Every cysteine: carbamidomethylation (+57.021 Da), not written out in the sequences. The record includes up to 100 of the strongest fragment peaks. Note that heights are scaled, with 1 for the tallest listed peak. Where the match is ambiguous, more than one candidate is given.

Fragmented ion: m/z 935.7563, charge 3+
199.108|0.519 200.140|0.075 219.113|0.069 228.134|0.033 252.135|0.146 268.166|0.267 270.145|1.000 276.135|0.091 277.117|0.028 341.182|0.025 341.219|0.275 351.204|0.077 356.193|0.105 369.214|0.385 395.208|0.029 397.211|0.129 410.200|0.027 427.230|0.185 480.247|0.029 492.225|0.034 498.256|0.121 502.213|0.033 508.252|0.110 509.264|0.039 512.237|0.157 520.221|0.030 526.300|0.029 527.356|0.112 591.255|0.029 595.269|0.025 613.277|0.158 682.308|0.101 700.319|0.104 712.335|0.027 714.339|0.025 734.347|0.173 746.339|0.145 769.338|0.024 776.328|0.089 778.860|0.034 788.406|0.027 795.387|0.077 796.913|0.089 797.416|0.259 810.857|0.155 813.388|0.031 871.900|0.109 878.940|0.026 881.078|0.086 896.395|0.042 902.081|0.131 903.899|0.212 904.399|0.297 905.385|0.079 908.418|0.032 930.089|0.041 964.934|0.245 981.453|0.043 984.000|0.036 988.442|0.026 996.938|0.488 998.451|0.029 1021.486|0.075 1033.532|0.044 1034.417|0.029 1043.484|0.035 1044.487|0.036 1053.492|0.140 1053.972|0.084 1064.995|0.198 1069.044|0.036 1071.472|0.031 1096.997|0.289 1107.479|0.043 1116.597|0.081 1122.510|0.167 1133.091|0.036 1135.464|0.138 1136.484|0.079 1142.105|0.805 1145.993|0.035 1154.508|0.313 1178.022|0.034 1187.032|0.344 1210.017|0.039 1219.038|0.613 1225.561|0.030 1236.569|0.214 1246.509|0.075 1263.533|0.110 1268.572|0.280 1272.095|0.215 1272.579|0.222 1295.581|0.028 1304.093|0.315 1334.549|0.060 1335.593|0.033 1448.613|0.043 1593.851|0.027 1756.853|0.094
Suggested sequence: TPAVEDSIWWENNRPM(ox)EPEAFDR - 0.99
Elemental formula: C123H177N33O41S; Calculated mass: 2804.2500 Da; Precursor error: -1.1 ppm; Intensity explained: 69%; Cleavages seen: 15 of 22; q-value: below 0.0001; From protein: Phosphoenolpyruvate carboxykinase (ATP) (pckA, A1B5Z2); Residues: 70-92; Species: Paracoccus denitrificans; Order not shown by the fragments: N12-R14, P15-E17, P18-E19, F21-R23
Identified fragments: 270.145 -> b3, 1219.038 -> y19++, 199.108 -> b2, 996.938 -> y15++, 369.214 -> b4, 1187.032 -> y19-CH4SO++, 1304.093 -> y21++, 1154.508 -> y18++, 904.399 -> y14++ M+1, 1096.997 -> y17++, 1268.572 -> y20++, 341.219 -> a4, 268.166 -> int. PAV, 964.934 -> y15-CH4SO++, 1236.569 -> y20-CH4SO++, 903.899 -> y14++, 1064.995 -> y17-CH4SO++, 734.347 -> y6, 1122.510 -> y18-CH4SO++, 613.277 -> b6, 512.237 -> int. PAVED, 810.857 -> y13++, 252.135 -> b3-H2O, 746.339 -> y12++, 1053.492 -> y16++, 902.081 -> y22+++, 397.211 -> int. PAVE, 498.256 -> b5, 508.252 -> y4, 871.900 -> y14-CH4SO++, 700.319 -> b7, 682.308 -> b7-H2O, 795.387 -> b8-H2O, 351.204 -> b4-H2O, 1021.486 -> y16-CH4SO++, 219.113 -> y3++, 1107.479 -> y9, 930.089 -> p-NH3+++, 1210.017 -> y19-H2O++, 1044.487 -> y16-H2O++, 1145.993 -> y18-NH3++, 1043.484 -> y9-CH4SO, 778.860 -> y13-CH4SO++, 502.213 -> int. WWE, 480.247 -> b5-H2O, 1295.581 -> y21-NH3++, 714.339 -> y12-CH4SO++, 595.269 -> b6-H2O
Further peaks fit a co-eluting peptide: AFGFNAQTEEYGDM(ox)FK, charge 2, m/z 935.90; its peaks: 276.135 -> b3, 776.328 -> y6, 1034.417 -> y8, 1135.464 -> y9

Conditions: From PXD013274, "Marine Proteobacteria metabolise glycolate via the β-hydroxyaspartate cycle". The sample analysed here came from Paracoccus denitrificans PD1222. Sample conditions: strain: PD1222; material: cells; time: mid-exponential phase; extract: SDS lysate, tryptic peptides (SP3). The peptides come from proteins digested with trypsin. Spectra were acquired on Q Exactive.